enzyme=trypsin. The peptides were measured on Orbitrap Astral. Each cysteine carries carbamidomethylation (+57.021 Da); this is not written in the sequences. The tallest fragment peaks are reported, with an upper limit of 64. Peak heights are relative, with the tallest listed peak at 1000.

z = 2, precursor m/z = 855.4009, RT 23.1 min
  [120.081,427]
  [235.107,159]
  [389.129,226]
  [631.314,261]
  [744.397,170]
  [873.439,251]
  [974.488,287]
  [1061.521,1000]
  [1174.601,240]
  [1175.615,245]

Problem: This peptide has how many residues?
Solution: It contains 15 residues.

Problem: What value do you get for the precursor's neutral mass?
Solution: The value is 1708.787 Da, the product of (m/z − 1.00728) and 2.

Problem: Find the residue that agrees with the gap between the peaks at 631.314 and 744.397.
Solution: The difference is 113.083, which corresponds to leucine or isoleucine (L/I), residue mass 113.084.

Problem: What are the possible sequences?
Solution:
1) FSDGEISTEINENVR: 99%

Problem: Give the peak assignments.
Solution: y5 = 631.314; y6 = 744.397; y7 = 873.439; y8 = 974.488; y9 = 1061.521; y10 = 1174.601; b2 = 235.107; internal-SDGE = 389.129; imm(F) = 120.081

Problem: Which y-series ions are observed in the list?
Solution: y5, y6, y7, y8, y9 and y10.

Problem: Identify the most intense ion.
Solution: m/z: 1061.521 | Ion: y9 | Description: the last 9 residues (STEINENVR), charge 1+

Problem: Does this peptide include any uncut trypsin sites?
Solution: Zero.

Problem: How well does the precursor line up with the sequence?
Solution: m/z (calc) = 855.4025; error = -1.8 ppm.